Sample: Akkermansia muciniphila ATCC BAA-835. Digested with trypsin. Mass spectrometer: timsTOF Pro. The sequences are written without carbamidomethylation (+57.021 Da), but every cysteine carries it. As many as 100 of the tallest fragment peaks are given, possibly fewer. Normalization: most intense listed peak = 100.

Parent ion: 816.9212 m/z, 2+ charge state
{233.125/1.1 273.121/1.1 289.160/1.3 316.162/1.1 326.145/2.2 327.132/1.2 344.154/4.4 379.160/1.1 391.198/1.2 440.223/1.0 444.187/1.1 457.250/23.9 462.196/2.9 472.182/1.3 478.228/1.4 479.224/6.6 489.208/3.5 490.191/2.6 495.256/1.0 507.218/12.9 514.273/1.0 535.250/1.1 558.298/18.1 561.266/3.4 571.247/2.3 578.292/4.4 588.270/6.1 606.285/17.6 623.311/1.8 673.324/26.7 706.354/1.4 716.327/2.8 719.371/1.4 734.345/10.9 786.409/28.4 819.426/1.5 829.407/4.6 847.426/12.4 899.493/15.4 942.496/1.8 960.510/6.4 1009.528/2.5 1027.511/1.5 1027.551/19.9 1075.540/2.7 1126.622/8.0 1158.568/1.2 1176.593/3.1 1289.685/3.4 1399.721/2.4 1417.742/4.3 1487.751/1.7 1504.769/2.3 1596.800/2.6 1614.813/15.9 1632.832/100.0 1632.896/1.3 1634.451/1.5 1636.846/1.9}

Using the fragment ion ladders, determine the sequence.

Precursor at m/z 816.9212 and 2+, hence neutral mass 1631.828 Da.

We read the y series from the C-terminus, starting from water plus a proton (19.018):
y2 289.160: +270.142 = a mass that would fit N + R
y4 457.250: +168.090 = a mass that would fit A + P
y5 558.298: +101.048 = T
y6 673.324: +115.026 = D
y7 786.409: +113.085 = L/I
y8 899.493: +113.084 = L/I
y9 1027.551: +128.058 = Q
y10 1126.622: +99.071 = V
y11 1289.685: +163.063 = Y
y12 1417.742: +128.057 = Q
y13 1504.769: +87.027 = S
MH+ - last y ion: 128.07 = a mass that would fit Q, or A + G

The b series is read from the N-terminus and starts from a proton (1.007):
b? 344.154: +343.147 = an unread stretch
b? 507.218: +163.064 = Y
b? 606.285: +99.067 = V
b? 734.345: +128.060 = Q
b? 847.426: +113.081 = L/I
b? 960.510: +113.084 = L/I
b? 1075.540: +115.030 = D
b? 1176.593: +101.053 = T

Sequence with mass gaps: (128.07 Da)SQYVQLLDT(168.090 Da)(270.142 Da). L is written for L/I.

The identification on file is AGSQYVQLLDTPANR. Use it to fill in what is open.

- AG: calculated 128.059, observed 128.07
- PA: calculated 168.090, observed 168.090
- NR: calculated 270.144, observed 270.142
Peptide mass: 1631.827 Da (calculated).

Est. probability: 99%
Peak labels: y2 = 289.160, a4 = 316.162, b4-H2O = 326.145, b4-NH3 = 327.132, b4 = 344.154, internal SQY = 379.160, internal QYV = 391.198, y4-NH3 = 440.223, y4 = 457.250, internal SQYV = 478.228, a5 = 479.224, b5-H2O = 489.208, b5-NH3 = 490.191, b5 = 507.218, y9^2 = 514.273, y5 = 558.298, a6 = 578.292, b6-H2O = 588.270, b6 = 606.285, y6 = 673.324, a7 = 706.354, b7-H2O = 716.327, b7 = 734.345, y7 = 786.409, b8 = 847.426, y8 = 899.493, b9-H2O = 942.496, b9 = 960.510, y9 = 1027.551, b10 = 1075.540, y10 = 1126.622, b11-H2O = 1158.568, b11 = 1176.593, y11 = 1289.685, y12-H2O = 1399.721, y12 = 1417.742, y13-NH3 = 1487.751, y13 = 1504.769, precursor = 1632.832